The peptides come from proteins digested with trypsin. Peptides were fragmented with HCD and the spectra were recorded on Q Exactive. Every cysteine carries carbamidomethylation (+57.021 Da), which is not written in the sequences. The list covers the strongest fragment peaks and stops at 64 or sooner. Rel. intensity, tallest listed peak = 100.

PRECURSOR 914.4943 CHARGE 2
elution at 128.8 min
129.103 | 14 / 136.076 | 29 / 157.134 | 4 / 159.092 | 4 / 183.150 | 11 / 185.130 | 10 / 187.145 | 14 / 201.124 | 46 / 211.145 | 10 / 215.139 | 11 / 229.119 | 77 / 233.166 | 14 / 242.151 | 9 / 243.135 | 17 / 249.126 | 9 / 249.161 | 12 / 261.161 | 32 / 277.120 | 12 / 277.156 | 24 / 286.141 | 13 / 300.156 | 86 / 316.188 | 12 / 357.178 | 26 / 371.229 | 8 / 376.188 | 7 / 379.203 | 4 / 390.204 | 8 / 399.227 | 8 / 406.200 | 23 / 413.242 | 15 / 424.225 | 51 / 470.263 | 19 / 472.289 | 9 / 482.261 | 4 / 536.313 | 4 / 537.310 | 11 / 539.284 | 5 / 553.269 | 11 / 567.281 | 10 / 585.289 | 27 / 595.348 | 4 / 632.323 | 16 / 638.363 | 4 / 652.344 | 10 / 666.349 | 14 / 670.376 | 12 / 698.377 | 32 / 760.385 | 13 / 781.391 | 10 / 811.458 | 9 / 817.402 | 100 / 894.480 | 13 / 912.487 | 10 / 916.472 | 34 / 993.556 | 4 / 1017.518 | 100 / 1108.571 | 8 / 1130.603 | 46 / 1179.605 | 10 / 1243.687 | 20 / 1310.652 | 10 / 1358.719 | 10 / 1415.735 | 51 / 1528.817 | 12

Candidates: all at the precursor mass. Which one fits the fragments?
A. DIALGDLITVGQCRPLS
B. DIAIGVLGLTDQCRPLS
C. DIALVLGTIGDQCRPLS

A = DIALGDLITVGQCRPLS. For the b and y ions, the match counts are 19 for A, 11 for B and 9 for C.

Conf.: 0.99
Marked peaks: 157.134 -> int. IA-CO, 183.150 -> int. PL-CO, 185.130 -> int. IA, 187.145 -> int. IT-CO, 201.124 -> a2, 211.145 -> int. PL, 215.139 -> int. IT, 229.119 -> b2, 242.151 -> int. ALG, 286.141 -> int. LGD, 300.156 -> b3, 316.188 -> y3, 357.178 -> int. ALGD, 371.229 -> int. ITVG, 399.227 -> int. LGDL, 413.242 -> b4, 470.263 -> b5, 472.289 -> y4, 567.281 -> b6-H2O, 585.289 -> b6, 632.323 -> y5, 670.376 -> a7, 698.377 -> b7, 760.385 -> y6, 811.458 -> b8, 817.402 -> y7, 916.472 -> y8, 993.556 -> b10-H2O, 1017.518 -> y9, 1130.603 -> y10, 1243.687 -> y11, 1358.719 -> y12, 1415.735 -> y13, 1528.817 -> y14